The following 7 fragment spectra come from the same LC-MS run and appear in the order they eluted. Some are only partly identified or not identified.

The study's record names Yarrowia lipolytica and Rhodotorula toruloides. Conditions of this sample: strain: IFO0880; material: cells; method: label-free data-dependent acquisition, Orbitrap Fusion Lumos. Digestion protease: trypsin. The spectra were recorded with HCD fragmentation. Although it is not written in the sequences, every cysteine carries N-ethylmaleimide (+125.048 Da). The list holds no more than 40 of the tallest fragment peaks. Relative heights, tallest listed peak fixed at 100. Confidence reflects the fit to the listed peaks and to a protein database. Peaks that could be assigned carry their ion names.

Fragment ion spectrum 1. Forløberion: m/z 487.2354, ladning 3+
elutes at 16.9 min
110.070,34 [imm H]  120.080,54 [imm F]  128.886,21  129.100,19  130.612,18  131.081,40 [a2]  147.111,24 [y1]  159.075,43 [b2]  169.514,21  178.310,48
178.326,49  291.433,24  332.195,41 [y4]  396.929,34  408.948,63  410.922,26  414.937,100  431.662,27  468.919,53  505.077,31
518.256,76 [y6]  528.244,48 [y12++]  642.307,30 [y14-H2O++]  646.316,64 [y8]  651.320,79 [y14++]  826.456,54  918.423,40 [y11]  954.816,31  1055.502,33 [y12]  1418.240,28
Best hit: GTFVHSGQGAGEGGAK
Posterior probability: 90%

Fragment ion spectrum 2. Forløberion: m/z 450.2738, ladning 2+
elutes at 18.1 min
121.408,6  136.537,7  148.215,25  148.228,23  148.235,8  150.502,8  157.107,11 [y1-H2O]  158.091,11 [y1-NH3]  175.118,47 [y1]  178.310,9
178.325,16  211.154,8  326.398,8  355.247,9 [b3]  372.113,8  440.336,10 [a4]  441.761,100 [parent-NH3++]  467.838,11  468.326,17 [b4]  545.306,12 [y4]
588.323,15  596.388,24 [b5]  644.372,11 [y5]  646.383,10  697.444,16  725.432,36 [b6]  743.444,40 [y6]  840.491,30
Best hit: RVVLQER
Posterior probability: 95%

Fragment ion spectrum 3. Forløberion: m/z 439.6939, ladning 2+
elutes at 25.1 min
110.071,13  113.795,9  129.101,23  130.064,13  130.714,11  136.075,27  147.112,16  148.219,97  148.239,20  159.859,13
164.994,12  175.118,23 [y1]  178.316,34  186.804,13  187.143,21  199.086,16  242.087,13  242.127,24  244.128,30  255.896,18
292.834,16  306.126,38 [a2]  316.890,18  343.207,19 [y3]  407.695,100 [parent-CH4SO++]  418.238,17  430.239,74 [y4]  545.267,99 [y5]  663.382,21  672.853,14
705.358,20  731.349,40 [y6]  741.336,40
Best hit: M[Oxidation]WDSPAR
Posterior probability: 95%

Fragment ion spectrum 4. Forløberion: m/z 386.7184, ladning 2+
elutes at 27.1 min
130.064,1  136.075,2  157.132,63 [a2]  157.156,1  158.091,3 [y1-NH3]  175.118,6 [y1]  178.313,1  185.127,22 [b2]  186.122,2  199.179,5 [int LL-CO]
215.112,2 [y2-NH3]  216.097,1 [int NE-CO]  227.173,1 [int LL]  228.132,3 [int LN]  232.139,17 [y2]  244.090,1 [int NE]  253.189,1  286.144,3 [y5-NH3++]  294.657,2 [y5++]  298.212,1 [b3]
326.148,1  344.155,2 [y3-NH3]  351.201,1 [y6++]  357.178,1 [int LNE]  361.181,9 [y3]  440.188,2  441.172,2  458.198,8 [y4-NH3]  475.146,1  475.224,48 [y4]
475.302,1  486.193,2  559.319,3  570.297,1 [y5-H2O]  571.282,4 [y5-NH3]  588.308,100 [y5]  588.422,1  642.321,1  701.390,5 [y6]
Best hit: ALLNEGR
Posterior probability: 95%

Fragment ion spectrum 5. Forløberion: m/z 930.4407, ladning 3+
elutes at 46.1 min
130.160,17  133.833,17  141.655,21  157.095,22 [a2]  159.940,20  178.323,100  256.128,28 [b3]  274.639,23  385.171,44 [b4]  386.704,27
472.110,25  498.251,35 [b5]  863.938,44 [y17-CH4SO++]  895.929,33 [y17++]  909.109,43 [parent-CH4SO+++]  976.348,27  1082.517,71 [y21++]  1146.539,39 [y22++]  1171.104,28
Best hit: SPAELQGGQMPIGKPM[Oxidation]NPM[Oxidation]GAPQVHQG
Posterior probability: 55%

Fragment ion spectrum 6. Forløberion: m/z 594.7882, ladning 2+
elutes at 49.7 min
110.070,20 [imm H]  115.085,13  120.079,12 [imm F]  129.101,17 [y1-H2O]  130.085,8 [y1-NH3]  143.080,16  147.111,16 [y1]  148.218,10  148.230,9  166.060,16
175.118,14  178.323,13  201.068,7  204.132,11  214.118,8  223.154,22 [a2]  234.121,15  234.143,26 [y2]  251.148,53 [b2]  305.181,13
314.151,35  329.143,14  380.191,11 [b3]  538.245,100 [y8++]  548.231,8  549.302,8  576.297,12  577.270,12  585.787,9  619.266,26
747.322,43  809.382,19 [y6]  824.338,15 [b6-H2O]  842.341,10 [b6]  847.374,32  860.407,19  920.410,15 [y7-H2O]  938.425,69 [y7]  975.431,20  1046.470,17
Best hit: LHECFSLSK
Posterior probability: 95%

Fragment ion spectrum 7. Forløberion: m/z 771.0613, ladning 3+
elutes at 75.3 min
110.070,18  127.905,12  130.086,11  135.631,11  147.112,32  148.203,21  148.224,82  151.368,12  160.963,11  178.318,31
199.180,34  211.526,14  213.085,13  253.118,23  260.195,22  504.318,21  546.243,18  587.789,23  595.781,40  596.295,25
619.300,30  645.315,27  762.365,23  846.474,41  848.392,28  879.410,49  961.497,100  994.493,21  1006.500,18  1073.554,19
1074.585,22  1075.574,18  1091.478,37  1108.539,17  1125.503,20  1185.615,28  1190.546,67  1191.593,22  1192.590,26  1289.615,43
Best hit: unidentified